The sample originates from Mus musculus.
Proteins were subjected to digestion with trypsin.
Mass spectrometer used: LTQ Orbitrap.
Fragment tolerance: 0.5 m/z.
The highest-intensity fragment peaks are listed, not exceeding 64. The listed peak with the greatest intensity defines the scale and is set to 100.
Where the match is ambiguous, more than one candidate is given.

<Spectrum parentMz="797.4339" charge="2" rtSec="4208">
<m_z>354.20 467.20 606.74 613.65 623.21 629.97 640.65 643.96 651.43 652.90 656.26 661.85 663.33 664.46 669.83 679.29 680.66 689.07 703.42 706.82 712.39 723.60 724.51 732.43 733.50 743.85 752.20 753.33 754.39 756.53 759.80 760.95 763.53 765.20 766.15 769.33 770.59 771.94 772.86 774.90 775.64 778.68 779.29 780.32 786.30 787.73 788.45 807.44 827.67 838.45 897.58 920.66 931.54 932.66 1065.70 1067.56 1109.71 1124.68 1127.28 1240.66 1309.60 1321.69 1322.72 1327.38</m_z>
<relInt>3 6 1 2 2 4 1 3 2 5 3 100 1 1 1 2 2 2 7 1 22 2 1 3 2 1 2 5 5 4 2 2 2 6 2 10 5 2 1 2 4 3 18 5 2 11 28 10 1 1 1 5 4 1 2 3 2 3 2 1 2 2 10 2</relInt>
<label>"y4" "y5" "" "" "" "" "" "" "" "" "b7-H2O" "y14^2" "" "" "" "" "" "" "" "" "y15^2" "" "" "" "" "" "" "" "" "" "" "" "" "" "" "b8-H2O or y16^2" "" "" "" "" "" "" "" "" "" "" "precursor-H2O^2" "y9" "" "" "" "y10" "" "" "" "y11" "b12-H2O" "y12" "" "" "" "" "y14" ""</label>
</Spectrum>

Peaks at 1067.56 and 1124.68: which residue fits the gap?
A difference of 57.12 is observed; it matches glycine (G), residue mass 57.02.

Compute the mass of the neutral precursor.
The calculation (m/z − 1.00728) × 2 returns 1592.853 Da.

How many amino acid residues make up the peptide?
The peptide has 17 residues.

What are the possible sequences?
#1 GLTPTGM[Oxidation]LPSGVLSGGK[Label:13C(6)]: firm, 99%

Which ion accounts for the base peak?
Peak m/z 661.85 -> y14^2: the last 14 residues (PTGMLPSGVLSGGK), charge 2+.

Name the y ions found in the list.
y4, y5, y9, y10, y11, y12, y14 and y15.

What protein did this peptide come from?
Protein phosphatase 3 catalytic subunit alpha (Ppp3ca, P63328), residues 425 to 441.